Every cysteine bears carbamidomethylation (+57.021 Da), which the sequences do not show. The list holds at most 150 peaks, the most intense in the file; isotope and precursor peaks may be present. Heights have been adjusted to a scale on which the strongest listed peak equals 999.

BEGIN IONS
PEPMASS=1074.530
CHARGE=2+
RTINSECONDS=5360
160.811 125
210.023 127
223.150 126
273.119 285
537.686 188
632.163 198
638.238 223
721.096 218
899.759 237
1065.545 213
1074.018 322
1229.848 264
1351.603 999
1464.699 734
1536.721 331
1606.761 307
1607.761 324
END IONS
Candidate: SGQIGVAAICNGGGGSSGMVIQK
Estimated confidence: 0.60
Precursor neutral mass: 2147.045 Da
Interpreted peaks: 273.119 [b3], 1065.545 [prec-H2O++], 1351.603 [y14], 1464.699 [y15], 1606.761 [y17], 1607.761 [y17 isotope]

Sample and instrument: In terms of species, the sample is from Caenorhabditis elegans. Experimental condition: material: whole worms; extract: tryptic digest of worm lysate. Enzymatic digestion was performed using trypsin. For these measurements the instrument was Q Exactive.